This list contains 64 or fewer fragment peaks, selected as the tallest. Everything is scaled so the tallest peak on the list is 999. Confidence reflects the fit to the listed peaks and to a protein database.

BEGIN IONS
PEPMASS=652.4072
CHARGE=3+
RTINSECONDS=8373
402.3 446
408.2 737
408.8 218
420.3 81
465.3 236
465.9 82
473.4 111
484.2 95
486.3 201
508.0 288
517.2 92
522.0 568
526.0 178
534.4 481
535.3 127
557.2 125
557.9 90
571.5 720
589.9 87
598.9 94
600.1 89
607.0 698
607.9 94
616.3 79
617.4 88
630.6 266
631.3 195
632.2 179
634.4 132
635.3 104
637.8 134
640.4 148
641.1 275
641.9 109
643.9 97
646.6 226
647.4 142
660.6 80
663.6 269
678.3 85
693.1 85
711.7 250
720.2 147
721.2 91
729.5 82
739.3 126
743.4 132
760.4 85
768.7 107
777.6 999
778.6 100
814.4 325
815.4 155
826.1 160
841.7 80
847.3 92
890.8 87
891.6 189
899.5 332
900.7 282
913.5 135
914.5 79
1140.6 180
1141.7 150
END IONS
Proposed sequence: (tmt)-K(tmt)LDNLVAILDINR (99%)
Mods: a TMT 6/10/11-plex tag on the N-terminus and a TMT 6/10/11-plex tag on K1
Calculated mass: 1954.1981 Da
Precursor error: +0.9 ppm
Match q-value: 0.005
Organism: Homo sapiens
Termini: one end was not made by the enzyme
Order not fixed by the main ion series: K1-D3, I11-R13
Fragment annotation:
402.3	y3
517.2	y4
743.4	y6
814.4	y7
913.5	y8
1140.6	y10
465.3	b4^2+
522.0	b5^2+
571.5	b6^2+
607.0	b7^2+
663.6	b8^2+
720.2	b9^2+
777.6	b10^2+
408.2	y7^2+ or b3^2+
646.6	prec-18^3+
914.5	y8 iso1

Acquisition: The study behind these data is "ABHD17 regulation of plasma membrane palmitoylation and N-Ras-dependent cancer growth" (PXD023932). Species: Homo sapiens. Sample details: strain: OCI-AML3; material: cells. The enzyme used for digestion was trypsin. Fragmentation | CID. Low-resolution MS/MS; allow 0.5 m/z on fragment masses.